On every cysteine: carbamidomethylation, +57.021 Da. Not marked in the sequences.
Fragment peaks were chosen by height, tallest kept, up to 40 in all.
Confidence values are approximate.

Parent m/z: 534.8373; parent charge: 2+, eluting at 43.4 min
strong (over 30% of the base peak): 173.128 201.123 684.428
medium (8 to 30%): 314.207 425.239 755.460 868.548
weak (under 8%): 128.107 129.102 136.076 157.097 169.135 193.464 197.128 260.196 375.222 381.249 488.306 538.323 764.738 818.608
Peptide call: TVLAPVIDLK
Confidence in the match: high, 99%
Formula: C50H89N11O14; Theoretical neutral mass: 1067.6590 Da; Error: +0.9 ppm; Intensity explained: 92%; From protein: Splicing factor 45 (RBM17, Q96I25); Residues: 49-58; Protein's organism: Homo sapiens; Measured neutral mass: 1067.660 Da; Order not fixed by the main ion series: T1-V2, P5-V6, L9-K10
Fragment ions:
| m/z | ion |
|---|---|
| 173.13 | a2 |
| 201.12 | b2 |
| 684.43 | y6 |
| 868.55 | y8 |
| 425.24 | int(PVID) |
| 314.21 | b3 |
| 755.46 | y7 |
| 129.10 | y1-H2O |
| 488.31 | y4 |
| 375.22 | y3 |
| 260.20 | y2 |
| 197.13 | int(PV) |
| 538.32 | int(PVIDL) |
| 381.25 | int(VLAP) |
| 169.14 | int(PV-CO) |

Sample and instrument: The sample originates from Homo sapiens. Nuclear extracts by sequential fractionation, anti-Flag immunoprecipitation with Protein A/G beads, acid elution, trypsin digestion; label-free DDA LC-MS/MS on Q Exactive HF Orbitrap. The sample: material: nuclear extract; genotype: doxycycline-inducible 3xFlag-VCX3A; extract: anti-Flag immunoprecipitate. The peptides result from digestion with trypsin. Acquisition details: instrument Q Exactive HF, fragmentation HCD.